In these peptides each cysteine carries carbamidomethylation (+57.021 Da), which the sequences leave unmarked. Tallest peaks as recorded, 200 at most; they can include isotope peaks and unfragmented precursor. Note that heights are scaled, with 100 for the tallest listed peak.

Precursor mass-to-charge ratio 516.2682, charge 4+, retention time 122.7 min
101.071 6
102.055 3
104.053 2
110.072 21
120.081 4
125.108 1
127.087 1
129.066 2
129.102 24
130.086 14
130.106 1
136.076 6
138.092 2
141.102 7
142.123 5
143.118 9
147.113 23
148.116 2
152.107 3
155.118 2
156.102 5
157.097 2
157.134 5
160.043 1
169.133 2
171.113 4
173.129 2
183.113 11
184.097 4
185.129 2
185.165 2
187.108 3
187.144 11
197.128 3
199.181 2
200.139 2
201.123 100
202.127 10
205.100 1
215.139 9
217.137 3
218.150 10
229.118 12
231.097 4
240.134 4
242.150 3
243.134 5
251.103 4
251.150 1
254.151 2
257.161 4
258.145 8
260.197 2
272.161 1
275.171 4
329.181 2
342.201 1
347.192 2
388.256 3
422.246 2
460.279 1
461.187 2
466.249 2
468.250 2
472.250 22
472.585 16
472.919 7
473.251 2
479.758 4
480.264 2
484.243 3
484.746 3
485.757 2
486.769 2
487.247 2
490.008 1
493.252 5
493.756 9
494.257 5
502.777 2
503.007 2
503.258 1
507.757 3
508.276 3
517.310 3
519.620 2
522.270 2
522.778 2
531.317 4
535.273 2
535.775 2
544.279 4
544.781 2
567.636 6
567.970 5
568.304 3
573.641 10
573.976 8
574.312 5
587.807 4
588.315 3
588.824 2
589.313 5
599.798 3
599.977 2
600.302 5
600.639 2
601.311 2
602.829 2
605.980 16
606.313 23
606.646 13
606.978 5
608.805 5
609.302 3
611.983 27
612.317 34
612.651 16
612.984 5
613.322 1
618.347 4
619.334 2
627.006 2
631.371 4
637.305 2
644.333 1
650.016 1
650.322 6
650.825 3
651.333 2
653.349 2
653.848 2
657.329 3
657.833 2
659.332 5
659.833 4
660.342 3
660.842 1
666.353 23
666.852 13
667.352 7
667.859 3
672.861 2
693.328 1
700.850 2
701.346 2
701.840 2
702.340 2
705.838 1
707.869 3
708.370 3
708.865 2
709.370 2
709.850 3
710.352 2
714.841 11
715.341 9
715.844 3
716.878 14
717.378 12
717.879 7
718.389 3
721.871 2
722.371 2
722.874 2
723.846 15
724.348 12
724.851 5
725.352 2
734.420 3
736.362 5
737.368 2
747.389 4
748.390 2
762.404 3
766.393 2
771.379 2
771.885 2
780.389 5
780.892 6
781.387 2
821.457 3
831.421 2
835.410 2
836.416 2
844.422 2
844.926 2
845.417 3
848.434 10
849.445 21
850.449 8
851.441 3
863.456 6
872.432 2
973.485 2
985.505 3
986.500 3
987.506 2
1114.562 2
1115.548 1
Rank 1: DLDYTRTVLHTETEIQK
How sure: 99%
Molecular formula: C89H144N24O32
Theoretical neutral mass: 2061.0378 Da
Species: Homo sapiens
Peak annotations: 147.113: y1 | 275.171: y2 | 138.092: y2(2+) | 388.256: y3 | 618.347: y5 | 747.389: y6 | 848.434: y7 | 985.505: y8 | 493.252: y8(2+) | 573.641: y14(3+) | 611.983: y15(3+) | 229.118: b2 | 129.102: y1-H2O | 130.086: y1-NH3 | 257.161: y2-H2O | 258.145: y2-NH3 | 484.243: y8-H2O(2+) | 851.441: y14-NH3(2+) | 201.123: a2 | 461.187: int TETE | 522.270: int YTRT | 101.071: imm Q | 102.055: imm E | 110.072: imm H | 136.076: imm Y | 130.106: y1-H2O 13C | 148.116: y1 13C | 202.127: a2 13C | 484.746: y8-H2O(2+) 13C | 573.976: y14(3+) 13C | 574.312: y14(3+) 13C2 | 612.317: y15(3+) 13C | 612.651: y15(3+) 13C2 | 612.984: y15(3+) 13C3 | 748.390: y6 13C | 986.500: y8 13C | 987.506: y8 13C2

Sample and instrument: Source species: Homo sapiens. Proteolytic enzyme: trypsin. Fragmentation used: HCD.